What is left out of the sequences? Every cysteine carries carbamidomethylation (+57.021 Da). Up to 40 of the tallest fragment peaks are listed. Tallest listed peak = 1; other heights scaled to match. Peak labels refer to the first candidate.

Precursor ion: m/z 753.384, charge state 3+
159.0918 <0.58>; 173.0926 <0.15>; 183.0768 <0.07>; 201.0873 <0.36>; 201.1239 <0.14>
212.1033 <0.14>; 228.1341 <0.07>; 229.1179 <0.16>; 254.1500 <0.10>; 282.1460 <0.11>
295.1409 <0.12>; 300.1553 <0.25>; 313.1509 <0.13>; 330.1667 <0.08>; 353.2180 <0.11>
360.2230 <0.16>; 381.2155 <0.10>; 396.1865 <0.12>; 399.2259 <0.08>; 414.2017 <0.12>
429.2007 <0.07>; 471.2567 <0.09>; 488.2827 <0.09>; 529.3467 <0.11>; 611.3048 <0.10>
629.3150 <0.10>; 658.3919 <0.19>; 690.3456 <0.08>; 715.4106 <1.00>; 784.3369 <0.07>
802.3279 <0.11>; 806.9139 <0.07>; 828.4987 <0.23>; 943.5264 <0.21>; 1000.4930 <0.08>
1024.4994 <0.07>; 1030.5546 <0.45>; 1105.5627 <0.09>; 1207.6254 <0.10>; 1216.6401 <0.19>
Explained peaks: y3+ 360.2230, y4+ 488.2827, y6+ 658.3919, y7+ 715.4106, y8+ 828.4987, y9+ 943.5264, y10+ 1030.5546, y11+ 1216.6401, b2+ 201.0873, b3+ 300.1553, b4+ 399.2259, b6+ 629.3150, y4-NH3+ 471.2567, y15-NH3++ 806.9139, b2-H2O+ 183.0768, b3-H2O+ 282.1460, b4-H2O+ 381.2155, b6-H2O+ 611.3048, b10-H2O+ 1024.4994, a2+ 173.0926, int. VE-CO 201.1239, int. PN 212.1033, int. IGG 228.1341, int. VE 229.1179, int. TPN-H2O 295.1409, int. TPN 313.1509, int. VET 330.1667, int. TPNT 414.2017, immonium W 159.0918
ID: EAVVETPNTTWSDIGGLQNVK
Match probability: 0.99
Formula: C98H156N26O35; Monoisotopic mass: 2257.1226 Da; Bond coverage: 12 of 20; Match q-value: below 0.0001; Observed mass: 2257.130 Da

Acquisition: For digestion, trypsin was used. Peptides were fragmented with HCD.